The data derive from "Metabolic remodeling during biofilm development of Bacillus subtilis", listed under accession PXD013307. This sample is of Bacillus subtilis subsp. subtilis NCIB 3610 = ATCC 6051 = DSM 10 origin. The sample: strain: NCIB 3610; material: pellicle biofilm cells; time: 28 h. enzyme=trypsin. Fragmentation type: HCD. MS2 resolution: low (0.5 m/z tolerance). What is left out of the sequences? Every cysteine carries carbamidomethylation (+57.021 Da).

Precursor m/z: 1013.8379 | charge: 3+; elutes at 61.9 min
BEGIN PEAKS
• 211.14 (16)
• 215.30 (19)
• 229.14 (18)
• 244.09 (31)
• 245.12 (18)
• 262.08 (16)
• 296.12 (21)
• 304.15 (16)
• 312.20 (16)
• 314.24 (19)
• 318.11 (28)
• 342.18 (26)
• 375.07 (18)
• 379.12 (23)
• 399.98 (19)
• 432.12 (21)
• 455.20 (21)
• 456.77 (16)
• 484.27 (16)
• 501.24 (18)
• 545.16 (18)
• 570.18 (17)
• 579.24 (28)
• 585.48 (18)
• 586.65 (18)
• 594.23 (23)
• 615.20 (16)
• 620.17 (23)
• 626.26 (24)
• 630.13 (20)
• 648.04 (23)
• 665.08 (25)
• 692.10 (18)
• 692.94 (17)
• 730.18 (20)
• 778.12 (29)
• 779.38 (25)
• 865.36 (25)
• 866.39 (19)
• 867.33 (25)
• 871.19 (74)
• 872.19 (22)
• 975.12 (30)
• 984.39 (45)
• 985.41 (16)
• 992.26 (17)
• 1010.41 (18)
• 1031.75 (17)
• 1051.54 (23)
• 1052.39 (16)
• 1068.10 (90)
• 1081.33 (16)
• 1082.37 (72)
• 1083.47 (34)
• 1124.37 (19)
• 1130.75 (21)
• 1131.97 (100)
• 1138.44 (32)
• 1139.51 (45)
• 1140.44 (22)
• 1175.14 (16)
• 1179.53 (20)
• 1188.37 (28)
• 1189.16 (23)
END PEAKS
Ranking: unknown
Neutral mass: 3038.492 Da